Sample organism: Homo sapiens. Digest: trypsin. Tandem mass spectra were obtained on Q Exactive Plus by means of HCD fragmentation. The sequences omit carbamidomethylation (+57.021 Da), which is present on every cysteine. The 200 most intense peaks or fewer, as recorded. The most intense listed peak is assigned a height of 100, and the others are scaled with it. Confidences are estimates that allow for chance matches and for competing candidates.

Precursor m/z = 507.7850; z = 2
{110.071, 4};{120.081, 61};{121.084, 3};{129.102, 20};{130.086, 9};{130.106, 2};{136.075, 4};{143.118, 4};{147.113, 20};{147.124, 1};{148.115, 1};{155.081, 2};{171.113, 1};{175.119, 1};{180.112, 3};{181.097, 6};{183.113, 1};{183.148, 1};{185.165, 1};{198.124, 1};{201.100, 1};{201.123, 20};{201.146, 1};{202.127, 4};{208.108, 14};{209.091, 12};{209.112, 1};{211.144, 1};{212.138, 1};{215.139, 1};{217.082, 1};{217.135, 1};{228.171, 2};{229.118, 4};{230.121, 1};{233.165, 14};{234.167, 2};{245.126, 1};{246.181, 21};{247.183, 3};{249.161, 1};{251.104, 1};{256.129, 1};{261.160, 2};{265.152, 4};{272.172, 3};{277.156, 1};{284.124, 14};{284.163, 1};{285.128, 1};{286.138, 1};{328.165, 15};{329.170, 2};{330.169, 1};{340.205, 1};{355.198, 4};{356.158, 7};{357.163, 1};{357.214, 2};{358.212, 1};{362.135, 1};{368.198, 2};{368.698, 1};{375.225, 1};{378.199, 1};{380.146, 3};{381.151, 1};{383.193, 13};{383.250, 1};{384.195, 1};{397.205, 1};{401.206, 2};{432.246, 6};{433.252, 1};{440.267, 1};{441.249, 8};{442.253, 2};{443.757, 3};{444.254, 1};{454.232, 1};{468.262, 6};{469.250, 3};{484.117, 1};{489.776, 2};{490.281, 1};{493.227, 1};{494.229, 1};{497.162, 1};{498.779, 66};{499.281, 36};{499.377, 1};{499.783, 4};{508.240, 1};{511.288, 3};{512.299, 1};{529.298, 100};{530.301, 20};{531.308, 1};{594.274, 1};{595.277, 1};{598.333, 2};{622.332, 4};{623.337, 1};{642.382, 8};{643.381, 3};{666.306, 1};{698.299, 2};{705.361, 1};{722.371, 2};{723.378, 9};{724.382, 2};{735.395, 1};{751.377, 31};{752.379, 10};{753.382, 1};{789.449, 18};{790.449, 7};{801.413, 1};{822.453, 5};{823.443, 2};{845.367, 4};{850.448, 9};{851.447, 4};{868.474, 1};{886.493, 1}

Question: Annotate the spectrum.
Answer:
* 147.113 = y1 +K
* 246.181 = y2 +V
* 375.225 = y3 +E
* 432.246 = y4 +G
* 529.298 = y5 +P
* 265.152 = y5^2+
* 642.382 = y6 +L
* 789.449 = y7 +F
* 443.757 = y8^2+ +P
* 129.102 = y1-H2O
* 130.086 = y1-NH3
* 228.171 = y2-H2O
* 357.214 = y3-H2O
* 511.288 = y5-H2O
* 208.108 = b2-H2O
* 209.091 = b2-NH3
* 356.158 = b3-NH3
* 468.262 = b4-H2O
* 622.332 = b6-H2O
* 751.377 = b7-H2O
* 850.448 = b8-H2O
* 198.124 = a2
* 498.779 = p-H2O^2+
* 155.081 = int(PG)
* 183.148 = int(LP-CO)
* 201.123 = int(EV-CO)
* 211.144 = int(LP)
* 217.135 = int(PF-CO)
* 229.118 = int(EV)
* 233.165 = int(FL-CO)
* 245.126 = int(PF)
* 261.160 = int(FL)
* 284.124 = int(PGE)
* 286.138 = int(GEV)
* 358.212 = int(PFL)
* 383.193 = int(PGEV)
* 397.205 = int(LPGE)
* 120.081 = imm. F
* 121.084 = imm. F isotope
* 130.106 = y1-H2O isotope
* 148.115 = y1 isotope
* 202.127 = int(EV-CO) isotope
* 209.112 = b2-H2O isotope
* 230.121 = int(EV) isotope
* 234.167 = int(FL-CO) isotope
* 247.183 = y2 isotope
* 285.128 = int(PGE) isotope
* 357.163 = b3-NH3 isotope
* 384.195 = int(PGEV) isotope
* 433.252 = y4 isotope
* 499.281 = p-H2O^2+ isotope
* 499.783 = p-H2O^2+ 2nd isotope
* 530.301 = y5 isotope
* 531.308 = y5 2nd isotope
* 623.337 = b6-H2O isotope
* 643.381 = y6 isotope
* 752.379 = b7-H2O isotope
* 753.382 = b7-H2O 2nd isotope
* 790.449 = y7 isotope
* 851.447 = b8-H2O isotope

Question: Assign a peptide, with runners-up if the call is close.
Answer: QPFLPGEVK
Reliability: secure, 99%
Lower-ranked matches: none in contention

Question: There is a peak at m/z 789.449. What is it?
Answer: The peak at m/z 789.449 is the ion y7, which here means the last 7 residues (FLPGEVK), charge 1+.